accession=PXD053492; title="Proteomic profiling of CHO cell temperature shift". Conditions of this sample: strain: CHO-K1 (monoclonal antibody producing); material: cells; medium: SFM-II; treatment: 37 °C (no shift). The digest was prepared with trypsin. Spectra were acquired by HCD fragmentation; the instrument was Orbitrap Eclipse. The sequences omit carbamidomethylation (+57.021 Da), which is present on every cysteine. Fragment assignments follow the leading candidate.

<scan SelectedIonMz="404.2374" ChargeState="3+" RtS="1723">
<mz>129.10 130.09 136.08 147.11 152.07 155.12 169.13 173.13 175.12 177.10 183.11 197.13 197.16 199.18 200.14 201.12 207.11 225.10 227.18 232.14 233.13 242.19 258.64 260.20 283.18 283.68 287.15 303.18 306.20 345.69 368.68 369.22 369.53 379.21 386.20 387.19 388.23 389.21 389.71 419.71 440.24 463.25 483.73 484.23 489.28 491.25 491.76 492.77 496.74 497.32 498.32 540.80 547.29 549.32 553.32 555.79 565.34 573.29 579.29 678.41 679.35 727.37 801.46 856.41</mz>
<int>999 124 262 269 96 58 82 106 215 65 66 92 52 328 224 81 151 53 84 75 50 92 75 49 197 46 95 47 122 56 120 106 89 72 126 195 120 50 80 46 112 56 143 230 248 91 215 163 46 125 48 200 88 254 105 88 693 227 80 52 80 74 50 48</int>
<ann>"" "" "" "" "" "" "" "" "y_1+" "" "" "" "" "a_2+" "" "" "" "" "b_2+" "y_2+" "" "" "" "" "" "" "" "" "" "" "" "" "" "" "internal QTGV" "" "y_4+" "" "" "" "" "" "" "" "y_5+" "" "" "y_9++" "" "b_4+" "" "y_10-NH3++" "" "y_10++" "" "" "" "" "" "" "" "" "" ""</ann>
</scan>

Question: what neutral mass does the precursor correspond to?
It comes to 1209.690 Da, via (m/z − 1.00728) × 3.

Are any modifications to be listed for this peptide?
None.

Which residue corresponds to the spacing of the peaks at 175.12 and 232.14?
The observed gap, 57.02, agrees with the residue mass of glycine (G), 57.02.

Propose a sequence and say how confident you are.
{"ILRNPQTGVGR": 0.99}

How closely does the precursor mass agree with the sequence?
The calculated m/z equals 404.2387; accordingly, the error equals -3.2 ppm.

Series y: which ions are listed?
y1, y2, y4, y5, y9 and y10.